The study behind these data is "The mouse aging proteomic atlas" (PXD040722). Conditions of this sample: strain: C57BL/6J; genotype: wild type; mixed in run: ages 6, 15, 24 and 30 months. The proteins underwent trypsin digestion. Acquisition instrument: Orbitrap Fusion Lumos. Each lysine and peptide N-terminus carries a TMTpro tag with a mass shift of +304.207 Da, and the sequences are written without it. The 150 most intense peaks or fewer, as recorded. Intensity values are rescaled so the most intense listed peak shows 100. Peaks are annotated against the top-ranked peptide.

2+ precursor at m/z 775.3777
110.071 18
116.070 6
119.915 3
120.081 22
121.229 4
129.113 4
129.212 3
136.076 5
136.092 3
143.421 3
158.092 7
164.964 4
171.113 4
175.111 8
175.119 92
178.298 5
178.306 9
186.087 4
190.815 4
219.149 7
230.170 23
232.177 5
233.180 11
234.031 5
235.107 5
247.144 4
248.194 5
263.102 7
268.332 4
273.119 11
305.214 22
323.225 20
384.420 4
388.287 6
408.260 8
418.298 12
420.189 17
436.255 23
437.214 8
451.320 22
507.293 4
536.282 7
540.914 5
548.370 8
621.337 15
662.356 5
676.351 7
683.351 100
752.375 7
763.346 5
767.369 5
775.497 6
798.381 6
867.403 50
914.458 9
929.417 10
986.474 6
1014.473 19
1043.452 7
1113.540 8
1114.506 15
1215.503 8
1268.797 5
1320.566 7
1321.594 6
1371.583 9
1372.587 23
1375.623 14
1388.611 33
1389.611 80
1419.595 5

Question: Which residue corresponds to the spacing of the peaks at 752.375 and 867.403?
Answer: The residue mass of aspartate (D) is 115.027, which matches the gap of 115.028.

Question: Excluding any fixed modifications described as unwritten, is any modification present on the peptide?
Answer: No, none to report.

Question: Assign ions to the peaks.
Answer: 175.12 = y1 +R, 437.21 = y3 +FD, 536.28 = y4 +V, 683.35 = y5 +F, 798.38 = y6 +D, 929.42 = y7 +M, 1043.45 = y8 +N, 1114.51 = y9 +A, 436.26 = b1 +M, 507.29 = b2 +A, 621.34 = b3 +N, 752.38 = b4 +M, 867.40 = b5 +D, 1014.47 = b6 +F, 1113.54 = b7 +V, 1375.62 = b9 +FD, 158.09 = y1-NH3, 273.12 = y2-NH3, 420.19 = y3-NH3, 408.26 = a1, 986.47 = a6, 186.09 = int(AN), 219.15 = int(FV-CO), 235.11 = int(DF-CO), 247.14 = int(FV), 263.10 = int(DF), 120.08 = immonium F, 129.11 = immonium R, 305.21 = tag ion

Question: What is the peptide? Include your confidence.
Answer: MANMDFVFDR
Est. probability: 0.99

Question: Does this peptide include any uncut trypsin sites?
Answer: None were missed.

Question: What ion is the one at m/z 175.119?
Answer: Assignment for m/z 175.119: y1, i.e. the last residue (R), charge 1+.

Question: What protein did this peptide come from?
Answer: Cap-specific mRNA (nucleoside-2'-O-)-methyltransferase 1 (Cmtr1, Q9DBC3), residues 239 to 248 (other genes whose proteins hold it: 2).